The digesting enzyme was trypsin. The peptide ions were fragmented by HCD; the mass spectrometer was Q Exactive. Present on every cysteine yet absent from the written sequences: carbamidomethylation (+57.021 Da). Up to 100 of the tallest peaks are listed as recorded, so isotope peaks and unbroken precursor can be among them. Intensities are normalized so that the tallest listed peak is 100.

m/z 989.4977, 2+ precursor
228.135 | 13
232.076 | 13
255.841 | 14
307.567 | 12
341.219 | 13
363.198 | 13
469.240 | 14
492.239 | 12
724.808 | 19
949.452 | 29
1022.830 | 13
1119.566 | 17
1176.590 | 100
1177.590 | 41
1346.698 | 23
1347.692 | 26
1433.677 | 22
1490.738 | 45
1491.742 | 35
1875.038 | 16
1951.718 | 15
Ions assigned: 228.14 NI internal | 341.22 b(4)+ | 363.20 y(3)+ | 492.24 y(4)+ | 949.45 y(8)+ | 1119.57 y(10)+ | 1176.59 y(11)+ | 1177.59 y(11)+ 13C | 1346.70 y(13)+ | 1347.69 y(13)+ 13C | 1490.74 y(15)+ | 1491.74 y(15)+ 13C
Leading candidate: IGVAM[Oxidation]GSGIGGLTNIEETSR
Probability correct: 0.90
Modified residues: oxidation on M5 | Elemental formula: C81H140N24O31S | Monoisotopic mass: 1976.9837 Da | Precursor error: -1.4 ppm | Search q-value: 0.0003 | Order not shown by the fragments: I1-A4, G6-S7, G8-I9, G11-L12, T13-E16, T18-R20